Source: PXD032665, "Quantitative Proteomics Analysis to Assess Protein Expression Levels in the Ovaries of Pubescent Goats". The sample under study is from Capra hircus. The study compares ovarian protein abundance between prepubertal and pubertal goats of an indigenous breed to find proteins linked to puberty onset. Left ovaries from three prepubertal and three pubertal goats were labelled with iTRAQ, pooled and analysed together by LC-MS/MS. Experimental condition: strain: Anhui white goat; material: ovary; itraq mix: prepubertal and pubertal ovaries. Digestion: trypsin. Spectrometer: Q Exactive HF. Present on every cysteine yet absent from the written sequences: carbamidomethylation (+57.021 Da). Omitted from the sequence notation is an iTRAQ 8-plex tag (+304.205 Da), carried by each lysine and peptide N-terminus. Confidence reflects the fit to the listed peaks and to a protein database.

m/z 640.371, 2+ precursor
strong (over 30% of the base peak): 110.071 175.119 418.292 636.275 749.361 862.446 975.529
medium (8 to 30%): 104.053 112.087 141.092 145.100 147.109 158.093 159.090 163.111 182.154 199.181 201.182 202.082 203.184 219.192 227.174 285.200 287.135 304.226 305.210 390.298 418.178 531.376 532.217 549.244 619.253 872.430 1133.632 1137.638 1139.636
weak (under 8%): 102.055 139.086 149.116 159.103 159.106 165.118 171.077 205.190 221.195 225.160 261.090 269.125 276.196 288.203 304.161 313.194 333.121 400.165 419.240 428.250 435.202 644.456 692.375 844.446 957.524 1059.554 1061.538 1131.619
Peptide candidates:
* IILSNMER - confident
Molecular formula: C48[13C]7H98N15[15N]O16S | Calculated monoisotopic mass: 1278.7273 Da | Explained intensity: 49% | Backbone bonds with an ion: 7 of 7 | Precursor neutral mass: 1278.727 Da | Order not shown by the fragments: none
Ion assignments: 862.446 y(7), 175.119 y(1), 418.292 b(1), 749.361 y(6), 636.275 y(5), 531.376 b(2), 305.210 intact tag, 158.093 y(1)-NH3, 227.174 int. IL, 287.135 y(2)-NH3, 104.053 immonium M, 532.217 y(4)-NH3, 199.181 int. IL-CO, 202.082 int. SN, 390.298 a(1), 549.244 y(4), 418.178 y(3)-NH3, 619.253 y(5)-NH3, 112.087 immonium R-NH3, 102.055 immonium E, 261.090 int. ME, 435.202 y(3), 333.121 int. SNM, 304.161 y(2), 428.250 int. ILSN